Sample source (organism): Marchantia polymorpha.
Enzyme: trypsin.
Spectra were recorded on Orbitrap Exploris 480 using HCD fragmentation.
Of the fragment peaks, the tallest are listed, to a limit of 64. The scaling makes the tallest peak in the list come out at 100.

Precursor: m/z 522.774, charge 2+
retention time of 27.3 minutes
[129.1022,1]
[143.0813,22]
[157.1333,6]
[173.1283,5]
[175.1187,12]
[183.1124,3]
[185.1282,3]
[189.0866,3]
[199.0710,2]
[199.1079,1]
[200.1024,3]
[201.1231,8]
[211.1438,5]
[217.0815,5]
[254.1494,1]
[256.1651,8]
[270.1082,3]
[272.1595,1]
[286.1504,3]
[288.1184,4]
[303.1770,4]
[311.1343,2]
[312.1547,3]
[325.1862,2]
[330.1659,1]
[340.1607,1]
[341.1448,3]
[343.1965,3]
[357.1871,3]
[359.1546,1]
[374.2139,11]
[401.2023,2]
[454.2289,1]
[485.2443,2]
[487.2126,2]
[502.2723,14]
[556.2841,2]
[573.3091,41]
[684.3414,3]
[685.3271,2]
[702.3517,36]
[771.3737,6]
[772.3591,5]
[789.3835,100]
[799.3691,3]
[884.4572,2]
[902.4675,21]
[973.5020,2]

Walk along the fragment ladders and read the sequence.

The 2+ precursor at m/z 522.774 corresponds to a neutral mass of 1043.533 Da.

y-ion ladder, read starting at the C-terminus, from H2O plus a proton (19.018):
y1 175.1187: +156.1009 = R
y2 303.1770: +128.0583 = Q
y3 374.2139: +71.0369 = A
y4 502.2723: +128.0584 = Q
y5 573.3091: +71.0368 = A
y6 702.3517: +129.0426 = E
y7 789.3835: +87.0318 = S
y8 902.4675: +113.0840 = L/I
y9 973.5020: +71.0345 = A
MH+ minus the last y ion: 71.04 = A

The b ladder begins at 1.007 (a proton) and is read from the N-terminus:
b2 143.0813: +142.0740 = a gap consistent with A + A
b3 256.1651: +113.0838 = L/I
b4 343.1965: +87.0314 = S

So the match is AALSEAQAQR, and its mass works out to 1043.536 Da. The ladders do not distinguish L from I.

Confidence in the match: 99%
Peak assignments: {"175.1187": "y1", "303.1770": "y2", "374.2139": "y3", "502.2723": "y4", "573.3091": "y5", "702.3517": "y6", "789.3835": "y7", "902.4675": "y8", "973.5020": "y9", "143.0813": "b2", "256.1651": "b3", "343.1965": "b4", "286.1504": "y2-NH3", "357.1871": "y3-NH3", "485.2443": "y4-NH3", "556.2841": "y5-NH3", "684.3414": "y6-H2O", "685.3271": "y6-NH3", "771.3737": "y7-H2O", "772.3591": "y7-NH3", "884.4572": "y8-H2O", "325.1862": "b4-H2O", "454.2289": "b5-H2O", "157.1333": "internal AL-CO", "173.1283": "internal LS-CO", "183.1124": "internal LS-H2O", "185.1282": "internal AL", "189.0866": "internal SE-CO", "199.0710": "internal SE-H2O", "200.1024": "internal AQ", "201.1231": "internal LS", "217.0815": "internal SE", "254.1494": "internal ALS-H2O", "270.1082": "internal SEA-H2O", "272.1595": "internal ALS", "288.1184": "internal SEA", "312.1547": "internal LSE-H2O", "330.1659": "internal LSE", "401.2023": "internal ALSE"}